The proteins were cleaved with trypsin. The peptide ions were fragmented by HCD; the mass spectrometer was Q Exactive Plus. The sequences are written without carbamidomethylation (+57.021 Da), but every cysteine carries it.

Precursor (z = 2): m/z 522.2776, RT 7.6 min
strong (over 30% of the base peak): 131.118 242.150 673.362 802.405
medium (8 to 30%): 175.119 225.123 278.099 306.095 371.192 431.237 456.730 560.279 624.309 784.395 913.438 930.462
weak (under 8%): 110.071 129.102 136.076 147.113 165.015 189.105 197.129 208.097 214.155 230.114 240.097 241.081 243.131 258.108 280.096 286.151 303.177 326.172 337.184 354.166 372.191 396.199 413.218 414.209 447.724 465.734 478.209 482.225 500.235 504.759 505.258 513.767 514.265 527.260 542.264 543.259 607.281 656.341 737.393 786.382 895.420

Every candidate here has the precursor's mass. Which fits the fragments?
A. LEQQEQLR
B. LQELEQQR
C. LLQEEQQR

Chosen: B (LQELEQQR). Matching b and y ions: 7 for A, 11 for B and 6 for C.

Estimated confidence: 0.99
Annotated peaks: [(175.119, "y1"), (214.155, "a2"), (225.123, "b2-NH3"), (230.114, "QE-CO internal"), (240.097, "QE-H2O internal"), (242.150, "b2"), (258.108, "QE internal"), (286.151, "y2-NH3"), (303.177, "y2"), (337.184, "y5++"), (354.166, "b3-NH3"), (371.192, "b3"), (414.209, "y3-NH3"), (431.237, "y3"), (456.730, "y7-H2O++"), (465.734, "y7++"), (500.235, "QELE internal"), (513.767, "prec-NH3++"), (514.265, "prec-NH3++ M+1"), (542.264, "y4-H2O"), (560.279, "y4"), (656.341, "y5-NH3"), (673.362, "y5"), (784.395, "y6-H2O"), (802.405, "y6"), (913.438, "y7-NH3"), (930.462, "y7")]